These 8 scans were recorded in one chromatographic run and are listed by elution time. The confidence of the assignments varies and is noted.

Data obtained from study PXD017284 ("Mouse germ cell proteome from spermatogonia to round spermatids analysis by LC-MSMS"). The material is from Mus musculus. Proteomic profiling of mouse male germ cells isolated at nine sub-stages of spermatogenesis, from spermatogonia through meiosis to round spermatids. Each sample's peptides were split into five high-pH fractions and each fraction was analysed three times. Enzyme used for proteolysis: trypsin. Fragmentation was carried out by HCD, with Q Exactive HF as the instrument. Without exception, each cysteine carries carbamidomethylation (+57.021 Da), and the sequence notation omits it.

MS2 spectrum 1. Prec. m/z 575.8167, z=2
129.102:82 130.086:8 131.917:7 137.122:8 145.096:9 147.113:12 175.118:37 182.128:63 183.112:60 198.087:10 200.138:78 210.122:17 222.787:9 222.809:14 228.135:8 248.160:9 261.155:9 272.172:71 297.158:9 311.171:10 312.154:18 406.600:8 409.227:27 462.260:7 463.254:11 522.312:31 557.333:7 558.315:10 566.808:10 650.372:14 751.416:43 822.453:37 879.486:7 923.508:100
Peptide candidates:
- QVTATQLHPR: 99%
Modifications: none
Peak annotations: y8 = 923.508, a2 = 200.138, y2 = 272.172, y6 = 751.416, y7 = 822.453, y1 = 175.118, y4 = 522.312, y3 = 409.227, b3-NH3 = 312.154, b2-H2O = 210.122, y5 = 650.372, p-H2O^2 = 566.808, b3-H2O = 311.171, b2 = 228.135, y8^2 = 462.260

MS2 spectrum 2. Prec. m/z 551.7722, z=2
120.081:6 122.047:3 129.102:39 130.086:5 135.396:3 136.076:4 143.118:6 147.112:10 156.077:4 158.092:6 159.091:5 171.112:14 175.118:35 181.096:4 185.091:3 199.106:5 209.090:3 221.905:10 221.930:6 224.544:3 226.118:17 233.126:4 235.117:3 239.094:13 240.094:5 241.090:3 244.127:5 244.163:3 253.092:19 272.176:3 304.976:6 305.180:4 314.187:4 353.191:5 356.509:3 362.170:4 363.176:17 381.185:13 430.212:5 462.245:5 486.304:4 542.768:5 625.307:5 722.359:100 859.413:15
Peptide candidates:
- KDHPYTWR: 99%
Modifications: none
Peak annotations: y5 = 722.359, y1 = 175.118, internal DH = 253.092, b2-H2O = 226.118, b3-H2O = 363.176, y6 = 859.413, b3 = 381.185, y1-NH3 = 158.092, b2 = 244.127, y3 = 462.245, a3 = 353.191, y6^2 = 430.212, p-H2O^2 = 542.768, imm(W) = 159.091, y4 = 625.307, imm(Y) = 136.076, internal PYT = 362.170, internal HP = 235.117

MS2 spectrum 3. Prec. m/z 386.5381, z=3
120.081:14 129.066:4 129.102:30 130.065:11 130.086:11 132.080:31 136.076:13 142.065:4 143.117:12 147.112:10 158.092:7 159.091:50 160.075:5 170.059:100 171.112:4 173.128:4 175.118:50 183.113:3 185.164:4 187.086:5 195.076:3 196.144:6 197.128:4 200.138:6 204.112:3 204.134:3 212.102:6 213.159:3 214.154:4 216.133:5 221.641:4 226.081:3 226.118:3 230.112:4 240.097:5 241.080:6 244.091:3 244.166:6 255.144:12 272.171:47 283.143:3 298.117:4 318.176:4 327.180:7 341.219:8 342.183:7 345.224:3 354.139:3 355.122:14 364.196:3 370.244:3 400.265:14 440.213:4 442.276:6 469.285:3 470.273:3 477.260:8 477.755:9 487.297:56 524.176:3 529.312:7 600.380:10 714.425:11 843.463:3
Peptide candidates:
- WQENISKPR: 99%
Modifications: none
Peak annotations: y4 = 487.297, y1 = 175.118, imm(W) = 159.091, y2 = 272.171, y3 = 400.265, y2-NH3 = 255.144, y6 = 714.425, y5 = 600.380, y8-NH3^2 = 477.755, y8-H2O^2 = 477.260, y1-NH3 = 158.092, internal SK = 216.133, b2-NH3 = 298.117, internal EN-H2O = 226.081, y4-NH3 = 470.273, y7 = 843.463, internal EN = 244.091, y4-H2O = 469.285

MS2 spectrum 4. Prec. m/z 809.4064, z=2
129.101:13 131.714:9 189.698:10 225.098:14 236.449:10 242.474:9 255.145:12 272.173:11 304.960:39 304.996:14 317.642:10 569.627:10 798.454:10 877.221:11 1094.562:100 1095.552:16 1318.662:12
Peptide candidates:
- WLSHPVSNEQPAPR: 60%
- another sequence or form: 40%
Peak annotations: y10 = 1094.562, internal SH = 225.098, y12 = 1318.662, y2-NH3 = 255.145, y2 = 272.173

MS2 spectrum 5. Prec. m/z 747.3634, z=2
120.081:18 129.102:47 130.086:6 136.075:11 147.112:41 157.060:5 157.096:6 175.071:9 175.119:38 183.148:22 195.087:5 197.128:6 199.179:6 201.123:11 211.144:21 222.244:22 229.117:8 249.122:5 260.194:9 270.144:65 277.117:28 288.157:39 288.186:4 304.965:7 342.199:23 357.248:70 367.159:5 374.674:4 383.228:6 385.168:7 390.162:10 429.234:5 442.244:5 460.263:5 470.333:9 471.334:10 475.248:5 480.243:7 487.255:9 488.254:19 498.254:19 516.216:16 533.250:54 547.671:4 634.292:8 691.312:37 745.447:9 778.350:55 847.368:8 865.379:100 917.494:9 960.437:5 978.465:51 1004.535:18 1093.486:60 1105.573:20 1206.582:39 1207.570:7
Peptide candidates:
- SSILDLSSGTPCTR: 99%
Modifications: only the fixed ones
Peak annotations: y8 = 865.379, b3-H2O = 270.144, y10 = 1093.486, y7 = 778.350, y4 = 533.250, y9 = 978.465, b3 = 288.157, y11 = 1206.582, y1 = 175.119, y6 = 691.312, internal ILD = 342.199, b5-H2O = 498.254, y4-NH3 = 516.216, internal SI = 201.123, b2 = 175.071, y8-H2O = 847.368, y5 = 634.292, internal LD = 229.117, b4-H2O = 383.228, internal SILD = 429.234, b2-H2O = 157.060

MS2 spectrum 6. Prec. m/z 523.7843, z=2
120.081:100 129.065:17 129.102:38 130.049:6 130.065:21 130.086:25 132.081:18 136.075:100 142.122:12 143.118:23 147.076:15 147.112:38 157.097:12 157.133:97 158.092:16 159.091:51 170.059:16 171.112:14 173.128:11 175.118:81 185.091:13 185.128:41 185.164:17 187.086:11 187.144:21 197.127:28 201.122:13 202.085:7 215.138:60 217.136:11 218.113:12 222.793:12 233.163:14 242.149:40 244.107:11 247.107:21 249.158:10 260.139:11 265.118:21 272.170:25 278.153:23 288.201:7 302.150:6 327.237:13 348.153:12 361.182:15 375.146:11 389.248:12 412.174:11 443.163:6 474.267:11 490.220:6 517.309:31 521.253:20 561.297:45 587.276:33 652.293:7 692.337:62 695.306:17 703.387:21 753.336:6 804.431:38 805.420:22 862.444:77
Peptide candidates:
- ALGLMSAVER: 99%
Modifications: none
Peak annotations: a2 = 157.133, y1 = 175.118, y8 = 862.444, y6 = 692.337, y5 = 561.297, b2 = 185.128, b3 = 242.149, y7 = 805.420, y1-NH3 = 158.092, y4 = 474.267, internal GLM = 302.150

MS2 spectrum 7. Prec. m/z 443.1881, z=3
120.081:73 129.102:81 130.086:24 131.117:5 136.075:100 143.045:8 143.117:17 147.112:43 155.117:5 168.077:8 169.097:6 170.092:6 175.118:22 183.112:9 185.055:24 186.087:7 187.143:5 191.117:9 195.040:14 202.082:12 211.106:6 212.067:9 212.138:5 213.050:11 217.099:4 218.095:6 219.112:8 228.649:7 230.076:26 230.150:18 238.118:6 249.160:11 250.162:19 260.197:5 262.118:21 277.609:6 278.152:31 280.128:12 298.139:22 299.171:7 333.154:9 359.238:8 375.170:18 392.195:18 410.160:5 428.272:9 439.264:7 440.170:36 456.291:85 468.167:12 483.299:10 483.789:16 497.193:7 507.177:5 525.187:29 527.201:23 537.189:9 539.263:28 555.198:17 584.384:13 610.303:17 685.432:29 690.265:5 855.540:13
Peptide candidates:
- QGLDEM[+15.9949]YNDAR: 90%
Modifications: oxidation on M6
Peak annotations: imm(Y) = 136.075, y1 = 175.118, b2-H2O = 168.077, b3 = 299.171, b2 = 186.087, y4^2 = 238.118

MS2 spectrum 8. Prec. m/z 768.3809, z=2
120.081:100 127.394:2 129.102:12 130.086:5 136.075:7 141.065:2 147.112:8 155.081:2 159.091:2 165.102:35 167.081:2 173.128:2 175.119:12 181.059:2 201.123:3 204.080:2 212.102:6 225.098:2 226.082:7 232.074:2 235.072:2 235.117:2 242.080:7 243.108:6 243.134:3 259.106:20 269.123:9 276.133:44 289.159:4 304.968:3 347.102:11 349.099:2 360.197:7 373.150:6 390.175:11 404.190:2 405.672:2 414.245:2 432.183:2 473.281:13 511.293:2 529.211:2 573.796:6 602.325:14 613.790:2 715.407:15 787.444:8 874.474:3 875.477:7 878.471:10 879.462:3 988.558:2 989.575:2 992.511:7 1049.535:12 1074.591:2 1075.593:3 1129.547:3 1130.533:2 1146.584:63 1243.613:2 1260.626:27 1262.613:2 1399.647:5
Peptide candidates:
- FQNPGNYLELANR: 99%
Modifications: none
Peak annotations: imm(F) = 120.081, y10 = 1146.584, b2 = 276.133, y11 = 1260.626, b2-NH3 = 259.106, y6 = 715.407, y5 = 602.325, y4 = 473.281, y1 = 175.119, y9 = 1049.535, b3 = 390.175, y7 = 878.471, internal NPG = 269.123, imm(Y) = 136.075, y3 = 360.197, y8 = 992.511, y10^2 = 573.796, internal QN = 243.108, internal NP = 212.102, b3-NH3 = 373.150, y2 = 289.159, internal LE = 243.134, internal PGNY = 432.183, internal PG = 155.081
Probably co-isolated: CADLSLSPIYPAAR (2+), giving b2 = 232.074, b3 = 347.102, y4 = 414.245, y7 = 787.444, y8 = 874.474, y10 = 1074.591